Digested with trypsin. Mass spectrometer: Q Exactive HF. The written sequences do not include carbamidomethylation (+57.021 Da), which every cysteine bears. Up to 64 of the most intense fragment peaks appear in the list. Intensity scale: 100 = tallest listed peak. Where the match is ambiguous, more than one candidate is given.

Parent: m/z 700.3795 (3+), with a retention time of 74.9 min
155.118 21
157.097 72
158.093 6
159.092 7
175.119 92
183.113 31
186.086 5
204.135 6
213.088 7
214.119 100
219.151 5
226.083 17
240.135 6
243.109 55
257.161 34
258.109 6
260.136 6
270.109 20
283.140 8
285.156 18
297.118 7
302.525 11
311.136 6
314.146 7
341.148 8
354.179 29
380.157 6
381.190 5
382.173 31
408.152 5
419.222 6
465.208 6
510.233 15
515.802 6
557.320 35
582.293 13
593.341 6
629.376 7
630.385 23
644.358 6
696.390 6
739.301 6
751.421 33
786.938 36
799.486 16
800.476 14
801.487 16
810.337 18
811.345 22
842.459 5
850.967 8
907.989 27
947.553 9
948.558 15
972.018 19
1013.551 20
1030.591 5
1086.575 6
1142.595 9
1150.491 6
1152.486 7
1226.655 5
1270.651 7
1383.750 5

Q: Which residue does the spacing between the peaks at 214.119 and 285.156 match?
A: Measured gap 71.037 versus residue mass 71.037: a match to alanine (A).

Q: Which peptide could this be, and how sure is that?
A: GVGANQATLQEGLFRPWVR
Estimated probability: 0.99

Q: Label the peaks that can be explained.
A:
157.097	b2
158.093	y1-NH3
159.092	imm. W
175.119	y1
186.086	internal-AN
214.119	b3
243.109	internal-NQ
257.161	y2-NH3
258.109	internal-QE
285.156	b4
314.146	internal-ANQ
381.190	b5-H2O
382.173	b5-NH3
510.233	b6-NH3
515.802	y8^2+
557.320	y4
644.358	y10^2+
696.390	y5-NH3
751.421	y12^2+
786.938	y13^2+
842.459	y14-NH3^2+
850.967	y14^2+
907.989	y15^2+
972.018	y17^2+
1030.591	y8
1383.750	y11-NH3

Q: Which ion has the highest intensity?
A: m/z 214.119 is b3: the first 3 residues (GVG), charge 1+.

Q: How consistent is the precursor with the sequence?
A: The calculated m/z is 700.3763, so the error is +4.5 ppm.